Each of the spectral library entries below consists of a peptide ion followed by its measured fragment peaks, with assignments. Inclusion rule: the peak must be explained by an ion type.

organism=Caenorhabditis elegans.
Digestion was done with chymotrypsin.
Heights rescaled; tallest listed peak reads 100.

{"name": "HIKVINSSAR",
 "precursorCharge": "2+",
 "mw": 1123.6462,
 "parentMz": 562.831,
 "mz": [110.071, 175.119, 223.156, 242.187, 251.150, 379.246, 420.221, 460.304, 517.237, 534.264, 647.348, 746.416, 856.501, 857.487, 874.510, 987.595],
 "intensity": [18, 4, 75, 2, 35, 2, 2, 4, 2, 8, 19, 30, 3, 6, 100, 20],
 "label": ["imm. H", "y1+", "a2+", "internal-IK", "b2+", "b3+", "y4+", "b4-H2O+", "y5-NH3+", "y5+", "y6+", "y7+", "y8-H2O+", "y8-NH3+", "y8+", "y9+"]}
Reliability: very high, 99%

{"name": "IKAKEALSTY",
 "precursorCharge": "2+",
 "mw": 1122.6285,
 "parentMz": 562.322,
 "mz": [136.076, 182.081, 242.187, 265.119, 283.130, 400.222, 570.364, 641.402, 754.486, 841.517, 882.461, 942.568, 1010.553],
 "intensity": [55, 100, 14, 18, 64, 9, 9, 36, 23, 23, 28, 9, 10],
 "label": ["imm. Y", "y1+", "b2+", "y2-H2O+", "y2+", "internal-AKEA", "b5+", "b6+", "b7+", "b8+", "y8+", "b9+", "y9+"]}
Reliability: very high, 99%

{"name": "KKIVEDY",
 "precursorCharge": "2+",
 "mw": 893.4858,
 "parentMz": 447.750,
 "mz": [102.055, 136.076, 182.082, 201.124, 227.067, 229.119, 240.171, 245.077, 257.198, 279.098, 297.109, 344.146, 352.272, 370.282, 441.356, 469.351, 598.394, 713.420],
 "intensity": [11, 89, 100, 54, 9, 32, 16, 9, 19, 9, 32, 7, 9, 16, 8, 11, 8, 17],
 "label": ["imm. E", "imm. Y", "y1+", "internal-VE-CO", "internal-ED-H2O", "internal-VE", "b2-NH3+", "internal-ED", "b2+", "y2-H2O+", "y2+", "internal-VED", "b3-H2O+", "b3+", "a4+", "b4+", "b5+", "b6+"]}
Reliability: very high, 99%

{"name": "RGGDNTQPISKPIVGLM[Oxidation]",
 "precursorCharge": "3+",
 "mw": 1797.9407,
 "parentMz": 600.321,
 "mz": [166.053, 183.149, 211.145, 216.135, 298.177, 310.213, 336.160, 367.234, 386.179, 426.272, 435.228, 480.319, 500.222, 581.366, 583.259, 636.409, 645.364, 701.333, 711.318, 729.328, 860.491, 911.468, 939.464, 973.571, 1006.627, 1026.498, 1070.625],
 "intensity": [87, 42, 32, 17, 9, 16, 11, 13, 56, 18, 12, 13, 69, 17, 62, 12, 34, 47, 19, 100, 25, 22, 26, 9, 16, 18, 39],
 "label": ["y1+", "internal-PI-CO", "internal-PI", "internal-SK", "internal-PIS", "internal-PIV", "y3+", "internal-PIVG", "b4+", "internal-PISK", "y4+", "internal-PIVGL", "b5+", "y6-CH4SO+", "b6-H2O+", "internal-PISKPI", "y6+", "a7+", "b7-H2O+", "b7+", "y8+", "a9+", "b9+", "y9+", "y10-CH4SO+", "b10+", "y10+"]}
Reliability: very high, 99%